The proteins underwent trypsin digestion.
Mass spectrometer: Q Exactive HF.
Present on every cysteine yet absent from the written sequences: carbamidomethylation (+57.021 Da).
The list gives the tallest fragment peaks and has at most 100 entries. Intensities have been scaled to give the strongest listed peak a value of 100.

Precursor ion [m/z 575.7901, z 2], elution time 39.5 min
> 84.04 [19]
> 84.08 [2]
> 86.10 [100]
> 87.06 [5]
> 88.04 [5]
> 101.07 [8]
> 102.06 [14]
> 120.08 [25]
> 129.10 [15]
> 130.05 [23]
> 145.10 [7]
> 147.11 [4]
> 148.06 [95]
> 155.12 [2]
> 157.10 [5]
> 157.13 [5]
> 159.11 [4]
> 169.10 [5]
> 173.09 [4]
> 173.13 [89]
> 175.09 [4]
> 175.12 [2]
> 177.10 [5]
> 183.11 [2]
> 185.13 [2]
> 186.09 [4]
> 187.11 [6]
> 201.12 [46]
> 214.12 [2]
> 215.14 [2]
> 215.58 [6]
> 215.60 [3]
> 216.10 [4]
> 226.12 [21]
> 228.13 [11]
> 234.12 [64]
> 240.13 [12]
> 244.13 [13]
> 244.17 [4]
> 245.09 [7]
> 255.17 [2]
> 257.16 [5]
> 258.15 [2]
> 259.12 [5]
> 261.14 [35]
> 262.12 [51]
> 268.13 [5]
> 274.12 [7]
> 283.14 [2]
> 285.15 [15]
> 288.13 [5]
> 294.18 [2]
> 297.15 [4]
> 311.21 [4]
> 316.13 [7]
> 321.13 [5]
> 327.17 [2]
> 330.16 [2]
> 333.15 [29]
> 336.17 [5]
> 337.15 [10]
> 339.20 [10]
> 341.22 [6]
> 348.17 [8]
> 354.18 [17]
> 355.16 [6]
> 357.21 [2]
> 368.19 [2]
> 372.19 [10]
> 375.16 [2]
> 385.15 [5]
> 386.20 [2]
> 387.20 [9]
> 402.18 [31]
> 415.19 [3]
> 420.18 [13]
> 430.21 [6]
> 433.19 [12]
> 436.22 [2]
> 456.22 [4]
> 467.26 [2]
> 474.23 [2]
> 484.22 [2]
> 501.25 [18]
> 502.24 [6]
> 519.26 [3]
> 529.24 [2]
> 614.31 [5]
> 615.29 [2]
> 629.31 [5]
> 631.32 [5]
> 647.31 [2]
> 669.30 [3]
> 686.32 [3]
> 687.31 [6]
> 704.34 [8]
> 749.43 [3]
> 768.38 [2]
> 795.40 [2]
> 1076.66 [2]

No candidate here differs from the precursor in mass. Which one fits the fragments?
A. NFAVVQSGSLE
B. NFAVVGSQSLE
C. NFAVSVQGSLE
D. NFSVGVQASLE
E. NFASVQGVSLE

It is E, NFASVQGVSLE. Totals of matched b and y ions: 5 for A, 5 for B, 6 for C, 4 for D and 9 for E.

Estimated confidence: near certain
Interpreted peaks:
  84.04 imm(E-H2O)
  86.10 imm(L/I)
  87.06 a1+
  101.07 imm(Q)
  102.06 imm(E)
  120.08 imm(F)
  129.10 int GV-CO
  130.05 y1-H2O+
  148.06 y1+
  157.10 int GV
  159.11 int SV-CO
  169.10 int SV-H2O
  173.13 int SL-CO
  183.11 int SL-H2O
  186.09 int QG
  187.11 int SV
  201.12 int SL
  226.12 int GVS-H2O
  228.13 int VQ
  234.12 a2+
  240.13 int ASV-H2O
  244.13 int GVS
  245.09 b2-NH3+
  258.15 int ASV
  261.14 y2+
  262.12 b2+
  285.15 int VQG
  316.13 b3-NH3+
  330.16 y3-H2O+
  333.15 b3+
  348.17 y3+
  357.21 int GVSL
  372.19 int SVQG
  386.20 int ASVQ
  402.18 b4-H2O+
  420.18 b4+
  501.25 b5-H2O+
  502.24 b5-NH3+
  519.26 b5+
  614.31 y6-H2O+
  615.29 y6-NH3+
  629.31 b6-H2O+
  647.31 b6+
  686.32 b7-H2O+
  687.31 b7-NH3+
  704.34 b7+